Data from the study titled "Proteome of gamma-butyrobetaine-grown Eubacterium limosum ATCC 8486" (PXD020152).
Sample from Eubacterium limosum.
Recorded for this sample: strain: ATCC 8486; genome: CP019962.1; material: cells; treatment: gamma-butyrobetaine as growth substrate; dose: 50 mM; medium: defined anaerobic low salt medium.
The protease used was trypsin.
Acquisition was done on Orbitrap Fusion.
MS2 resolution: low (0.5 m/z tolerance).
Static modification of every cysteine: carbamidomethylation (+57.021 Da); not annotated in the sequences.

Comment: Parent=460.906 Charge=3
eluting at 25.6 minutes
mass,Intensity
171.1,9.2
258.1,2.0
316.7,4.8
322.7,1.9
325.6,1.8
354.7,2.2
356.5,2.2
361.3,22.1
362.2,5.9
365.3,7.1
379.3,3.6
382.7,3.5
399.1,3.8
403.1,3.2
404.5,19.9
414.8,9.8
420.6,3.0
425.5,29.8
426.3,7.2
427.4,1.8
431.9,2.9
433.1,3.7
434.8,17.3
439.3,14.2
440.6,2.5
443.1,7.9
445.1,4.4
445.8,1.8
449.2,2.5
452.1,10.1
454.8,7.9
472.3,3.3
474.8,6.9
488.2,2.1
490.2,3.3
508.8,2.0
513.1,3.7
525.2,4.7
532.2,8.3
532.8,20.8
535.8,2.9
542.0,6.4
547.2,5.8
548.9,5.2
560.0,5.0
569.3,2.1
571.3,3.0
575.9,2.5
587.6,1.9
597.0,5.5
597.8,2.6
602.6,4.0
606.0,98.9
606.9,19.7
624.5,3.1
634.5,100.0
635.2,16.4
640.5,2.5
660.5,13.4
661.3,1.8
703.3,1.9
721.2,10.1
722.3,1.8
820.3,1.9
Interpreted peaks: 365.3 y3 +M(ox)AK, 525.2 y4 +C, 721.2 y6 +PV, 361.3 y6^2+, 474.8 y8^2+ +KV, 532.2 y9^2+ +D, 606.0 y10^2+ +F, 404.5 y10^3+, 634.5 y11^2+ +G, 171.1 b2 +LG, 433.1 b4 +FD, 660.5 b6 +KV, 379.3 b7^2+ +P, 661.3 b6 isotope, 722.3 y6 isotope
Suggested sequence: LGFDKVPVCM(ox)AK [99%]
Formula: C61H101N15O17S2
Calculated mass: 1379.6941 Da
Cleavages seen: 8 of 11
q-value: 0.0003
Source protein: Formate--tetrahydrofolate ligase (fhs, A0AAC9QSG9)
Protein positions: 480-491
Protein's organism: Eubacterium limosum
Order not fixed by the main ion series: K5-V6, M10-K12